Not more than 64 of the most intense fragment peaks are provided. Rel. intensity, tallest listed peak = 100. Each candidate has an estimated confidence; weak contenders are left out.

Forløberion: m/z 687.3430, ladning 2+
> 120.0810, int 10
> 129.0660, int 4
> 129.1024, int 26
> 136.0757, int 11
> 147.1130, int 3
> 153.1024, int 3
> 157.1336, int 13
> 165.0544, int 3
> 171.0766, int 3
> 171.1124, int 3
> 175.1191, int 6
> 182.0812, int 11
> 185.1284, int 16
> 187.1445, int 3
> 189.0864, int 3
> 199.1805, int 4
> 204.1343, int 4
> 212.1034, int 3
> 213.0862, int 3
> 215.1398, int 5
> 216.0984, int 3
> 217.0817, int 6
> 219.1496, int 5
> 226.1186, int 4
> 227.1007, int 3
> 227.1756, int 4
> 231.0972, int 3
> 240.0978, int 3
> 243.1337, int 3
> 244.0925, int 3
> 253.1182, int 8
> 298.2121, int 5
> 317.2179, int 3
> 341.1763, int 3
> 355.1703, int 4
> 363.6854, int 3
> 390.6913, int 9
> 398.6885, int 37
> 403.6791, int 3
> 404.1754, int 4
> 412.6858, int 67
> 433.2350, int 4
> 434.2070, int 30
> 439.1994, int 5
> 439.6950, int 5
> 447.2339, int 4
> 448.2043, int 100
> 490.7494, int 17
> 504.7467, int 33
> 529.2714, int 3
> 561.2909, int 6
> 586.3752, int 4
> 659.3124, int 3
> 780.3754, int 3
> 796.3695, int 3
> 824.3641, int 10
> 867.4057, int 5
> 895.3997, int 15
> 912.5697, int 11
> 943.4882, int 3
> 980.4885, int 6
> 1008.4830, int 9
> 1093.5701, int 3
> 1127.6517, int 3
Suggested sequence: DGQTREHALLAY (prob. 65%); or other (prob. 35%)
Peaks accounted for: 136.0757 is imm(Y), 157.1336 is internal-AL-CO, 182.0812 is y1, 185.1284 is internal-AL, 199.1805 is internal-LL-CO, 227.1756 is internal-LL, 253.1182 is y2, 298.2121 is internal-ALL, 403.6791 is b7-H2O(2+), 404.1754 is b7-NH3(2+), 412.6858 is b7(2+), 439.1994 is b8-H2O(2+), 439.6950 is b8-NH3(2+), 448.2043 is b8(2+), 504.7467 is b9(2+), 561.2909 is b10(2+), 796.3695 is a7, 824.3641 is b7, 867.4057 is a8, 895.3997 is b8, 980.4885 is a9, 1008.4830 is b9

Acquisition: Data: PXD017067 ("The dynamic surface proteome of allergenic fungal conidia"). Sample conditions: organism: Alternaria alternata; material: resting conidia. Enzyme used for proteolysis: trypsin. Data were collected on Q Exactive.